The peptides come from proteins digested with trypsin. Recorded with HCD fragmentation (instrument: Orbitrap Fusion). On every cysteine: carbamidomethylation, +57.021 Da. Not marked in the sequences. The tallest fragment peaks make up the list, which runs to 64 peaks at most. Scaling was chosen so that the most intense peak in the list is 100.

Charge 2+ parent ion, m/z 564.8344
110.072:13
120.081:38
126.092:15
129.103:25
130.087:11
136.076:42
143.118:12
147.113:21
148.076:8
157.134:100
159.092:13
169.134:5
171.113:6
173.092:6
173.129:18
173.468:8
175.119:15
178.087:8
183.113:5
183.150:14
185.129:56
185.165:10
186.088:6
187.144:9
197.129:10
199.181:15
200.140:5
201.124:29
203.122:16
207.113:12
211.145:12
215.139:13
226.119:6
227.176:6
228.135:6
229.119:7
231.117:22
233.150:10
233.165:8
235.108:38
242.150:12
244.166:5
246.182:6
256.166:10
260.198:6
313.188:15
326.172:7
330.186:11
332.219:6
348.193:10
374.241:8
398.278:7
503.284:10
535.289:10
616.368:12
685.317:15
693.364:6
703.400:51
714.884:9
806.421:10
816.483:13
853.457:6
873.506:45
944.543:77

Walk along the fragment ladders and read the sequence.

Precursor: m/z 564.8344; charge: 2+; neutral mass: 1127.654 Da.

Series: y; read from: C-terminus; start: water plus a proton (19.018):
y1 147.113: +128.095 = K
y2 246.182: +99.069 = V
y3 374.241: +128.059 = Q
y4 503.284: +129.043 = E
y5 616.368: +113.084 = L/I
y6 703.400: +87.032 = S
y7 816.483: +113.083 = L/I
y8 873.506: +57.023 = G
y9 944.543: +71.037 = A
Difference between MH+ and the last y ion: 184.12 = a gap that could be A + L/I

b ions, from the N-terminus, starting at a proton (1.007):
b2 185.129: +184.122 = a gap that could be A + L/I
b3 256.166: +71.037 = A
b4 313.188: +57.022 = G

Result: {184.122}AGLSLEQVK, incomplete where a mass is shown. Read L as L or I.

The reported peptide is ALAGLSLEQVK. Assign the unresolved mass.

AL accounts for the 184.122 gap (calc. 184.121).
Whole peptide: calculated 1127.655 Da, measured 1127.654.

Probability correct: 99%
Ions assigned:
y1: 147.113
y2: 246.182
y3: 374.241
y4: 503.284
y5: 616.368
y6: 703.400
y7: 816.483
y8: 873.506
y9: 944.543
b2: 185.129
b3: 256.166
b4: 313.188
y1-H2O: 129.103
y1-NH3: 130.087
a2: 157.134
int GL-CO: 143.118
int GL: 171.113
int LS-CO: 173.129
int LS-H2O: 183.113
int QV-CO: 200.140
int LS: 201.124
int QV: 228.135
int LAG: 242.150